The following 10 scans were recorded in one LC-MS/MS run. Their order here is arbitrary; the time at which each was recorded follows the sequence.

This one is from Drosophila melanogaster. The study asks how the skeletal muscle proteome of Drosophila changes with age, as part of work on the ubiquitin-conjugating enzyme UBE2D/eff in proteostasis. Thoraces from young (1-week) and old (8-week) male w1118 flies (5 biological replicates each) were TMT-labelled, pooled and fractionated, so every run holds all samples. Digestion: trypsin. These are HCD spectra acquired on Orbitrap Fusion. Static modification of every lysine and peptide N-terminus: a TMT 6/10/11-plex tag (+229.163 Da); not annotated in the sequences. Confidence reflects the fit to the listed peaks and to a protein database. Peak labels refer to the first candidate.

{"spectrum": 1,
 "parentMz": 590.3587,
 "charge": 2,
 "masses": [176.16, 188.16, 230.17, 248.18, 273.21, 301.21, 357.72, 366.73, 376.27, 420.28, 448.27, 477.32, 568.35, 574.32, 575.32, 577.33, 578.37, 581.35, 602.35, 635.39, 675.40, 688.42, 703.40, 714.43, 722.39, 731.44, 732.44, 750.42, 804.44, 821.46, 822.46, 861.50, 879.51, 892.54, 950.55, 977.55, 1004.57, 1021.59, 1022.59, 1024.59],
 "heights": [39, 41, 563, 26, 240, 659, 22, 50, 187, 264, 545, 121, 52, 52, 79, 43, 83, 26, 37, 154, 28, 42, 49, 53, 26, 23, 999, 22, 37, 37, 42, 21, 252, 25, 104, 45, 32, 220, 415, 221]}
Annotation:
y1 +K: 376.27
y2 +T: 477.32
y3 +T: 578.37
y4 +G: 635.39
y5 +P: 732.44
y5++: 366.73
y6 +F: 879.51
b1 +A: 301.21
b2 +F: 448.27
b4 +PG: 602.35
b5 +T: 703.40
b6 +T: 804.44
y5-H2O: 714.43
y5-H2O++: 357.72
y6-H2O: 861.50
a1: 273.21
a2: 420.28
a5: 675.40
precursor-H2O++: 581.35
cleaved tag: 230.17
Shortlist:
* AFPGTTK	secure
RT: 41.6 min

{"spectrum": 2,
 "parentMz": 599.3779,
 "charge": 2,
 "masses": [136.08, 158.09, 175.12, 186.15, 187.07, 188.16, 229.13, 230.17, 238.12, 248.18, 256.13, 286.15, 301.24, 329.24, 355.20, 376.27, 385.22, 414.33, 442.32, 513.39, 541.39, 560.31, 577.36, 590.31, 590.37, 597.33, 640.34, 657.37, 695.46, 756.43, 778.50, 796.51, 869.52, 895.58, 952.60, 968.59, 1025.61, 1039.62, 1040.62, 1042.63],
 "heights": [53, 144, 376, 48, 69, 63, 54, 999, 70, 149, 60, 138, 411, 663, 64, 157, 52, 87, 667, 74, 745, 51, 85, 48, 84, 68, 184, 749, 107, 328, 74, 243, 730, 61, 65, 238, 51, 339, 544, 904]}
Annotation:
y1 +R: 175.12
y6: 560.31
y7 +P: 657.37
y8 +V: 756.43
y9 +I: 869.52
b1 +V: 329.24
b2 +I: 442.32
b3 +V: 541.39
b5 +PG: 695.46
b6 +T: 796.51
b7 +V: 895.58
b8 +G: 952.60
y1-NH3: 158.09
y2-NH3: 229.13
y3-NH3: 286.15
y4-NH3: 385.22
y7-NH3: 640.34
b6-H2O: 778.50
a1: 301.24
a2: 414.33
a3: 513.39
precursor-H2O++: 590.37
int PGT-H2O: 238.12
int PGT: 256.13
int VPGT: 355.20
cleaved tag: 230.17
Shortlist:
* VIVPGTVGAR	secure
RT: 55.4 min

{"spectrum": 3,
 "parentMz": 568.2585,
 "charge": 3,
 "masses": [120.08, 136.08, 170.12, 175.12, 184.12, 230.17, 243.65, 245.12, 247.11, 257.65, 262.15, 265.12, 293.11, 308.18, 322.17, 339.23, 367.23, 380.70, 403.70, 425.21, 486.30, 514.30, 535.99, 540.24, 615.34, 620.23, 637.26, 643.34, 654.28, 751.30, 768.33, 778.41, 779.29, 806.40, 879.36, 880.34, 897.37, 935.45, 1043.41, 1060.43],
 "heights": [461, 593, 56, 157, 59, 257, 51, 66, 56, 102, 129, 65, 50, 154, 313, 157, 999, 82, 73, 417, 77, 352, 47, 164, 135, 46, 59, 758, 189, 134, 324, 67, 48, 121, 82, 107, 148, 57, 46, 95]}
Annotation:
y1 +R: 175.12
y2 +S: 262.15
y3 +Y: 425.21
y4 +D: 540.24
y5 +N: 654.28
y6 +N: 768.33
y7 +E: 897.37
y8 +Y: 1060.43
b1 +H: 367.23
b1++: 184.12
b2 +F: 514.30
b2++: 257.65
b3 +E: 643.34
b3++: 322.17
b4 +Y: 806.40
b4++: 403.70
b5 +E: 935.45
y2-NH3: 245.12
y5-NH3: 637.26
y6-NH3: 751.30
y7-H2O: 879.36
y7-NH3: 880.34
y8-NH3: 1043.41
a1: 339.23
a2: 486.30
a3: 615.34
a4: 778.41
int EY-CO: 265.12
int EY: 293.11
Imm-F: 120.08
Imm-Y: 136.08
cleaved tag: 230.17
Shortlist:
* HFEYENNDYSR	secure
RT: 30.2 min

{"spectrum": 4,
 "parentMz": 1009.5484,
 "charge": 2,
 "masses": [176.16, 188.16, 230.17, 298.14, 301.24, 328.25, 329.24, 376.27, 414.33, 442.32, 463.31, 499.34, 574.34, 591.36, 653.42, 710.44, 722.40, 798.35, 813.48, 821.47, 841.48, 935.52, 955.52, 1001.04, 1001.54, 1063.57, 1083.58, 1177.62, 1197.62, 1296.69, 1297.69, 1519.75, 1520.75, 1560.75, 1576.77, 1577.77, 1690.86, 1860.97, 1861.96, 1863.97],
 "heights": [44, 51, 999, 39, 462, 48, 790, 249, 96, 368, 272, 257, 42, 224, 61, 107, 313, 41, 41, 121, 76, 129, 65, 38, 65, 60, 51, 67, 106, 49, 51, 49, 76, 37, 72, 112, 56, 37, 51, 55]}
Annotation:
y1 +K: 376.27
y2 +S: 463.31
y3 +Q: 591.36
y4 +M: 722.40
y5 +V: 821.47
y6 +N: 935.52
y7 +Q: 1063.57
y8 +N: 1177.62
y12: 1519.75
y13 +G: 1576.77
b1 +V: 329.24
b2 +I: 442.32
b3 +G: 499.34
b5 +PG: 653.42
b6 +G: 710.44
b7 +M: 841.48
b8 +N: 955.52
b9 +Q: 1083.58
b10 +N: 1197.62
b11 +V: 1296.69
y3-NH3: 574.34
a1: 301.24
a2: 414.33
a7: 813.48
precursor-NH3++: 1001.04
cleaved tag: 230.17
precursor-NH3++ M+1: 1001.54
b11 M+1: 1297.69
y12 M+1: 1520.75
y13 M+1: 1577.77
Shortlist:
* VIGPGGMNQNVMQSK	secure
RT: 66.1 min

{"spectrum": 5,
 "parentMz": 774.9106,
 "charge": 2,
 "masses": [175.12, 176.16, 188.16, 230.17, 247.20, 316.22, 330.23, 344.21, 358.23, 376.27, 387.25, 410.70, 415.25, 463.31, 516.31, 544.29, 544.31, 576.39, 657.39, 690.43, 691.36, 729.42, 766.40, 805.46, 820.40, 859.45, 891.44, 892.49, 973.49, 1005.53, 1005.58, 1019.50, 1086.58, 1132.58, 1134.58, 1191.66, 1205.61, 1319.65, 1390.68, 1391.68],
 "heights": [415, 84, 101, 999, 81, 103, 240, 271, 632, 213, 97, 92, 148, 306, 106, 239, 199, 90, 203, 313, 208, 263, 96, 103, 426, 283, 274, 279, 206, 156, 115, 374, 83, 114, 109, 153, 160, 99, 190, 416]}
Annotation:
y1 +R: 175.12
y6: 729.42
y8 +FE: 1005.53
y9 +E: 1134.58
y10 +A: 1205.61
b1 +N: 344.21
b2 +A: 415.25
b3 +E: 544.29
b4 +F: 691.36
b5 +E: 820.40
b6 +A: 891.44
b7 +Q: 1019.50
b8 +L: 1132.58
a1: 316.22
a2: 387.25
precursor-NH3++: 766.40
cleaved tag: 230.17
Shortlist:
* NAEFEAQLLER	secure
Looks chimeric with: QWLSDNISK, charge 2, m/z 774.95; its peaks: y1 376.27, y2 463.31, b2 544.31, y3 576.39, b3 657.39, y4 690.43, y5 805.46, b5 859.45, y6 892.49, b6 973.49, y7 1005.58, b7 1086.58, y8 1191.66
RT: 67.1 min

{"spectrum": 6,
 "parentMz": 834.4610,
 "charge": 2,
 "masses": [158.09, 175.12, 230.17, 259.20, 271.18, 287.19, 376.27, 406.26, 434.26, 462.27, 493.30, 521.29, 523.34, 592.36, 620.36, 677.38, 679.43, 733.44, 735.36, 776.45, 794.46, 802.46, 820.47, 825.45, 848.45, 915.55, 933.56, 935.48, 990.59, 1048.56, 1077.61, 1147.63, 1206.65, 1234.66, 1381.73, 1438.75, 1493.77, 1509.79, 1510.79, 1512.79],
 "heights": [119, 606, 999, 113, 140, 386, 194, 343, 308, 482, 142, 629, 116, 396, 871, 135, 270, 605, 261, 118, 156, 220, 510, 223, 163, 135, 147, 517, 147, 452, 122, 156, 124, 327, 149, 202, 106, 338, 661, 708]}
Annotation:
y1 +R: 175.12
y4 +SSL: 462.27
y7 +GSE: 735.36
y8 +L: 848.45
y9 +S: 935.48
y10 +I: 1048.56
y11 +V: 1147.63
y12 +S: 1234.66
y13 +F: 1381.73
b1 +G: 287.19
b2 +F: 434.26
b3 +S: 521.29
b4 +V: 620.36
b5 +I: 733.44
b6 +S: 820.47
b7 +L: 933.56
b9 +GS: 1077.61
b10 +E: 1206.65
y1-NH3: 158.09
y2-NH3: 271.18
b6-H2O: 802.46
b7-H2O: 915.55
a1: 259.20
a2: 406.26
a3: 493.30
a4: 592.36
precursor-H2O++: 825.45
cleaved tag: 230.17
Shortlist:
* GFSVISLGSESSLR	secure
RT: 91.3 min

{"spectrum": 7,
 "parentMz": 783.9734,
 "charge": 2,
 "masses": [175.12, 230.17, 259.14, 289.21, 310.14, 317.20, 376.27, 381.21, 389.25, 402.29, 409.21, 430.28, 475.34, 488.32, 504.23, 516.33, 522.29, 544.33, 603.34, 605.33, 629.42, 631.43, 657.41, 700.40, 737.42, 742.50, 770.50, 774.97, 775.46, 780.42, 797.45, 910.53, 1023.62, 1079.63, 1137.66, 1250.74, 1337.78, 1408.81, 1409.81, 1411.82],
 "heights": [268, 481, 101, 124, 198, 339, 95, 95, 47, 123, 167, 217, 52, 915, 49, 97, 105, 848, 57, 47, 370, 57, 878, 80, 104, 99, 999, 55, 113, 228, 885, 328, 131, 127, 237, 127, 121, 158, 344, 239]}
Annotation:
y1 +R: 175.12
y3 +LT: 389.25
y4 +V: 488.32
y5 +D: 603.34
y6 +P: 700.40
y7 +P: 797.45
y8 +L: 910.53
y9 +I: 1023.62
y10 +N: 1137.66
y11 +L: 1250.74
b1 +S: 317.20
b2 +L: 430.28
b3 +N: 544.33
b4 +I: 657.41
b5 +L: 770.50
b8 +PPD: 1079.63
y2-NH3: 259.14
y7-NH3: 780.42
a1: 289.21
a2: 402.29
a3: 516.33
a4: 629.42
a5: 742.50
precursor-H2O++: 774.97
precursor-NH3++: 775.46
int PPD: 310.14
int PPDV: 409.21
int PPDVL: 522.29
cleaved tag: 230.17
Shortlist:
* SLNILPPDVLTR	secure
RT: 107.3 min

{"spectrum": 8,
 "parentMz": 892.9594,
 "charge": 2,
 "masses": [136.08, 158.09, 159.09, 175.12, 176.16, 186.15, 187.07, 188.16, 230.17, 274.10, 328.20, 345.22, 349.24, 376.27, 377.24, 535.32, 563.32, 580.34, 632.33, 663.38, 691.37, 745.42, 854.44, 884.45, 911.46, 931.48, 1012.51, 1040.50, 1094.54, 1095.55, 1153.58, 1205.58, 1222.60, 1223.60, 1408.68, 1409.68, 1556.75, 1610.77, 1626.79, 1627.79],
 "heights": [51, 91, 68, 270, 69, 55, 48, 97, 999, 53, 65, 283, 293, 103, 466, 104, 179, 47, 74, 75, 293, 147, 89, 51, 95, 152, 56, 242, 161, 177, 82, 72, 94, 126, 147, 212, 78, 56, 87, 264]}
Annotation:
y1 +R: 175.12
y3 +GL: 345.22
y6 +ASE: 632.33
y7 +L: 745.42
y9 +GE: 931.48
y10 +Y: 1094.54
y11 +Q: 1222.60
y12 +W: 1408.68
b1 +F: 377.24
b2 +W: 563.32
b3 +Q: 691.37
b4 +Y: 854.44
b5 +G: 911.46
b6 +E: 1040.50
b7 +L: 1153.58
y1-NH3: 158.09
y3-NH3: 328.20
y11-NH3: 1205.58
a1: 349.24
a2: 535.32
a3: 663.38
a6: 1012.51
precursor-NH3++: 884.45
int GE: 187.07
int SEG: 274.10
Imm-Y: 136.08
Imm-W: 159.09
cleaved tag: 230.17
y10 M+1: 1095.55
y11 M+1: 1223.60
y12 M+1: 1409.68
Shortlist:
* FWQYGELASEGLR	secure
RT: 102.1 min

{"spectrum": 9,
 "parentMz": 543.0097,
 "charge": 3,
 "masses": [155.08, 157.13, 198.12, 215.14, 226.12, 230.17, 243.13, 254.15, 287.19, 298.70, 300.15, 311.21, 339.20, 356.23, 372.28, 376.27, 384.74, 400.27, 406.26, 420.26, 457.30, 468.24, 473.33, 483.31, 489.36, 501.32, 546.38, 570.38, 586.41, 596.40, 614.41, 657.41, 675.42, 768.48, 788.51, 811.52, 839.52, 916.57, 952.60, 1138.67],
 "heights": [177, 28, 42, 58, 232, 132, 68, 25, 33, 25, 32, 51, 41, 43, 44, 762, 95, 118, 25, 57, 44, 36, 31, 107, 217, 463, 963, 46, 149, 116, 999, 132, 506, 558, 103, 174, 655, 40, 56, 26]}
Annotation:
y1 +K: 376.27
y2 +I: 489.36
y3 +G: 546.38
y4 +E: 675.42
y5 +L: 788.51
y7 +GA: 916.57
b1 +G: 287.19
b2 +I: 400.27
b3 +T: 501.32
b4 +L: 614.41
b6 +PG: 768.48
b7 +A: 839.52
b8 +L: 952.60
b10 +EG: 1138.67
y4-H2O: 657.41
b3-H2O: 483.31
b4-H2O: 596.40
a2: 372.28
a3: 473.33
a4: 586.41
a7: 811.52
int PG: 155.08
int IT: 215.14
int PGA: 226.12
int LE: 243.13
int LEG: 300.15
int LPGA: 339.20
int PGALE: 468.24
cleaved tag: 230.17
Shortlist:
* GITLPGALEGIK	secure
RT: 108.8 min

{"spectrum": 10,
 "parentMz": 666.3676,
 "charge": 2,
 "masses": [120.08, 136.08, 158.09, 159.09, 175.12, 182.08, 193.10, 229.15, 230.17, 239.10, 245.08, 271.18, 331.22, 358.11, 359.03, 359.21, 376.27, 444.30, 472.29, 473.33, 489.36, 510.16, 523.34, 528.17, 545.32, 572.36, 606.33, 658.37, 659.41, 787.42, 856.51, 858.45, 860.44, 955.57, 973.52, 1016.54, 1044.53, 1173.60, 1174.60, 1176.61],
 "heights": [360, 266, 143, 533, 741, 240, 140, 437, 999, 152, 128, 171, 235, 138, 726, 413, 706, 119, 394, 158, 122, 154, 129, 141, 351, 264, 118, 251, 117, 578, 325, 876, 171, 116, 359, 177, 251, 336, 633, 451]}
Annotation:
y1 +R: 175.12
y4 +AWL: 545.32
y6 +WE: 860.44
y7 +L: 973.52
b1 +E: 359.21
b2 +L: 472.29
b3 +W: 658.37
b4 +E: 787.42
b5 +A: 858.45
b6 +W: 1044.53
y1-NH3: 158.09
y2-NH3: 271.18
a1: 331.22
a2: 444.30
a6: 1016.54
Imm-W: 159.09
cleaved tag: 230.17
Shortlist:
* ELWEAWLR	secure
RT: 113.6 min